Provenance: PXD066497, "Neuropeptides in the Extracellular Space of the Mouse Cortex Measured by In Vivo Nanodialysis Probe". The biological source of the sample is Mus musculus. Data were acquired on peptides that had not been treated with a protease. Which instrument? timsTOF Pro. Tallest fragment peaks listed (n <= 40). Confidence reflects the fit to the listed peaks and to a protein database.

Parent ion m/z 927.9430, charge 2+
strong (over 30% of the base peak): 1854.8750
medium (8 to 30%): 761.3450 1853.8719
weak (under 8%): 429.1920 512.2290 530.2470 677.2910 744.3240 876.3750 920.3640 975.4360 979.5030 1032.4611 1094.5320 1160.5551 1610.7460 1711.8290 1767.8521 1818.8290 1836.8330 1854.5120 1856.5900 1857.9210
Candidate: [Acetyl]-TTTTTFKGVDPNSRNSS
Assignment confidence: 0.90
Modifications: acetylation on the N-terminus | Molecular formula: C76H123N23O31 | Calculated mass: 1853.8755 Da | Mass error: -2.2 ppm | Backbone bonds with an ion: 7 of 16 | Protein: Jupiter microtubule associated homolog 1 (Jpt1, P97825) | Location: 2-18 | Order taken from the database: T3-F6, P11-S17
Interpreted peaks:
429.1920  b4-H2O
530.2470  b5-H2O
744.3240  y7-NH3
761.3450  y7
876.3750  y8
975.4360  y9
979.5030  b9
1032.4611  y10
1094.5320  b10
1160.5551  y11
1610.7460  y15
1711.8290  y16
1854.8750  precursor